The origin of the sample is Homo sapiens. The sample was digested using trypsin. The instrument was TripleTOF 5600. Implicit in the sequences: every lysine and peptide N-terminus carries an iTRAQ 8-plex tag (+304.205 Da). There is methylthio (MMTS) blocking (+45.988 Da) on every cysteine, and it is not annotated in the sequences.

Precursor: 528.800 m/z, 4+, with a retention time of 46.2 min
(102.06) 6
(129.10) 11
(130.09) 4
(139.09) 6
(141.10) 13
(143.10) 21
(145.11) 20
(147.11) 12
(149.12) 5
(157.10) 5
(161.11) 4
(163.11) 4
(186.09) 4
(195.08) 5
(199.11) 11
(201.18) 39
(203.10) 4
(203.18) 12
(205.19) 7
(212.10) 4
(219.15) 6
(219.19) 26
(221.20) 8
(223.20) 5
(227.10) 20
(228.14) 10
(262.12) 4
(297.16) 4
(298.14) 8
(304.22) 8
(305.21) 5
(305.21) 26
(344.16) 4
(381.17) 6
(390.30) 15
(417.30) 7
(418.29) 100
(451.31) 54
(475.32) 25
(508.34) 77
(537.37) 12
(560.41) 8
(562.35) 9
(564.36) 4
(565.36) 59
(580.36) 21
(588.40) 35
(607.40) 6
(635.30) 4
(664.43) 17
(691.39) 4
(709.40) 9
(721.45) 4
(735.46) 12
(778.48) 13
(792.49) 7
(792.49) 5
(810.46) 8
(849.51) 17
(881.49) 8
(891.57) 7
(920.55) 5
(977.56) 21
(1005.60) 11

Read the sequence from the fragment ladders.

Precursor m/z 528.800 at 4+ works out to 2111.171 Da neutral mass.

The y ladder begins at 19.018 (water plus a proton) and is read from the C-terminus:
y1 451.31: +432.29 = K(+304.21)
y2 580.36: +129.05 = E
y3 709.40: +129.04 = E
y4 810.46: +101.06 = T
y5 881.49: +71.03 = A
Subtracting the last y ion from MH+: 1230.69 = a gap that this step does not resolve

In the b series, reading runs from the N-terminus and begins at a proton (1.007):
b1 418.29: +417.28 = L/I with the terminal +304.21
b2 565.36: +147.07 = F
b3 664.43: +99.07 = V
b4 721.45: +57.02 = G
b5 778.48: +57.03 = G
b6 891.57: +113.09 = L/I
b7 1005.60: +114.03 = N

Between the cleavages of b 1005.60 and y 881.49, by the precursor mass: 226.10 = a gap that fits E + P (order open)

Together the steps give LFVGGLN(226.10 Da)ATEEK, with each open stretch written as its mass. Mass does not tell L from I, so L stands for either.

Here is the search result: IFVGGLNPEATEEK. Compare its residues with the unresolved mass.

226.10 = PE (calculated 226.095)
Whole peptide: calculated 2111.172 Da, measured 2111.171.

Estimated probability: 99%
Marked peaks: immonium E 102.06; internal PEA 298.14; tag ion 305.21; a1 390.30; b1 418.29; y1 451.31; a2 537.37; y2-H2O 562.35; b2 565.36; y2 580.36; b3 664.43; y3-H2O 691.39; y3 709.40; b4 721.45; b5 778.48; y4 810.46; y5 881.49; b6 891.57; b7 1005.60